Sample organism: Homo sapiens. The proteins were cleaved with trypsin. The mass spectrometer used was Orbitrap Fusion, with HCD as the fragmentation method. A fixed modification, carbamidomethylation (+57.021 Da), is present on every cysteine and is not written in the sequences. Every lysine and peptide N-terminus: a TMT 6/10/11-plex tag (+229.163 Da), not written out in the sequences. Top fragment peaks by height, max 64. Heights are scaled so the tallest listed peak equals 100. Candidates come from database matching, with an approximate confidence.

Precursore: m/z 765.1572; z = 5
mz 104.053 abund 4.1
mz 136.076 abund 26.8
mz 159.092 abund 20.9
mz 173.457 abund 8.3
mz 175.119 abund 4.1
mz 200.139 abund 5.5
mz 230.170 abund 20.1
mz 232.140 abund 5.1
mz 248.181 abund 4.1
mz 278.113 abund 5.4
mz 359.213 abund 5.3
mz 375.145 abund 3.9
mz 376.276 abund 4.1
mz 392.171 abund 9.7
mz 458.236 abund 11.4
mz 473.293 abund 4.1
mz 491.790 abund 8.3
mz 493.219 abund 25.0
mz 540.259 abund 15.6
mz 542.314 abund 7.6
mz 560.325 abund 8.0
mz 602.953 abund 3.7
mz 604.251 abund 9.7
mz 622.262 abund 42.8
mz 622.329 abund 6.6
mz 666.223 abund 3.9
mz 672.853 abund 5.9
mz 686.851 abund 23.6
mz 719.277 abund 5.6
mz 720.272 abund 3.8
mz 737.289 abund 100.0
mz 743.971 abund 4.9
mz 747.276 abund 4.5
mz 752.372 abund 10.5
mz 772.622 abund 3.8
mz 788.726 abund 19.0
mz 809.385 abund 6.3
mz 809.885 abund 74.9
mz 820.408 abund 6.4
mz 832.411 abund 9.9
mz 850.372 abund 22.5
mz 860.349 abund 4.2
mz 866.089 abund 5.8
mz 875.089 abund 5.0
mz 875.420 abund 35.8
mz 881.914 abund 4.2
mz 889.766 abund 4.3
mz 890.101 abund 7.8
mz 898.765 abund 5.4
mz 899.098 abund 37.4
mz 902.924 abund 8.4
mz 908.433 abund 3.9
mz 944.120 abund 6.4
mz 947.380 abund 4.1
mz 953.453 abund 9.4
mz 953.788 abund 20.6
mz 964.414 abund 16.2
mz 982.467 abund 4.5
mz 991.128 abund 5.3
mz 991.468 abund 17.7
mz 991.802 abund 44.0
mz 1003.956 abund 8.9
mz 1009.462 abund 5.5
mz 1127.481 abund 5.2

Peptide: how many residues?
Residues: 25.

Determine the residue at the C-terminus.
Arginine (R)

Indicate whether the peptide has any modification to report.
None.

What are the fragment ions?
175.12,y1
232.14,y2
392.17,y3
493.22,y4
622.26,y5
737.29,y6
850.37,y7
964.41,y8
1127.48,y9
908.43,y13^2
1009.46,y15^2
359.21,b1
491.79,b4^2
542.31,b5^2
622.33,b6^2
686.85,b7^2
458.24,b7^3
752.37,b8^2
809.89,b9^2
540.26,b9^3
902.92,b10^2
1003.96,b12^2
788.73,b13^3
832.41,b14^3
875.42,b15^3
899.10,b16^3
953.45,b17^3
991.47,b18^3
375.15,y3-NH3
604.25,y5-H2O
719.28,y6-H2O
278.11,internal YN
473.29,internal DK
560.33,internal SDK
104.05,imm. M
136.08,imm. Y
159.09,imm. W
230.17,cleaved tag
953.79,b17^3 M+1
991.80,b18^3 M+1

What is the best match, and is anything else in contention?
EHKETCEMDWSDKMEAYNIDETCGR - very high, 99%

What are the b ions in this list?
b1, b4, b5, b6, b7, b8, b9, b10, b12, b13, b14, b15, b16, b17 and b18.

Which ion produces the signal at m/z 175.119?
m/z 175.119 is y1: the last residue (R), charge 1+.

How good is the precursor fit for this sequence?
We calculate m/z 765.1555, so the error is +2.3 ppm.